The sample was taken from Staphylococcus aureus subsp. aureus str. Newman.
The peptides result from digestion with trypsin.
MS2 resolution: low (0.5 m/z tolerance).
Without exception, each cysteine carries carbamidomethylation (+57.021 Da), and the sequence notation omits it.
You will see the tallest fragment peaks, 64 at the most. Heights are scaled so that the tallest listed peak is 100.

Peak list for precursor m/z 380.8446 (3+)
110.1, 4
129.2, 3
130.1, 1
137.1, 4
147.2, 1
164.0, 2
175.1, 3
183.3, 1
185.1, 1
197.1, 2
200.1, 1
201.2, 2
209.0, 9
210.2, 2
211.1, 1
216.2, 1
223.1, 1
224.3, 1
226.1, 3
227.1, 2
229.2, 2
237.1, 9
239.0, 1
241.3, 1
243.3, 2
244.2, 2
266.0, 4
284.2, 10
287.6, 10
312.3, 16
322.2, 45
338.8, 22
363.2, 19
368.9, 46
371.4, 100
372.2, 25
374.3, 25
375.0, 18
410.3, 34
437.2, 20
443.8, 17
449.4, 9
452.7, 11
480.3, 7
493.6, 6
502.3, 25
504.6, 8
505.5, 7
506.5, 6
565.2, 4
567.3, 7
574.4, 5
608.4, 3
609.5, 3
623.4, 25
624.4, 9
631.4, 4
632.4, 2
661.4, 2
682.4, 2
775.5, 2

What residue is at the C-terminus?
Arginine [R].

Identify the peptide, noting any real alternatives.
HVENSHDFR
Est. probability: 0.99

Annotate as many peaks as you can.
175.1 y1 | 237.1 b2 | 284.2 b5^2 | 287.6 y4^2 | 322.2 y2 | 375.0 parent-18^3 | 410.3 b7^2 | 437.2 y3 | 443.8 y7-18^2 | 452.7 y7^2 | 480.3 b4 | 502.3 y8^2 | 567.3 b5 | 574.4 y4 | 661.4 y5

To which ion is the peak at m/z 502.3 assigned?
Ion: y8^2. m/z: 502.3. Corresponds to the last 8 residues (VENSHDFR), charge 2+.

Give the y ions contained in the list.
y1, y2, y3, y4, y5, y7 and y8.

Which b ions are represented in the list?
b2, b4, b5 and b7.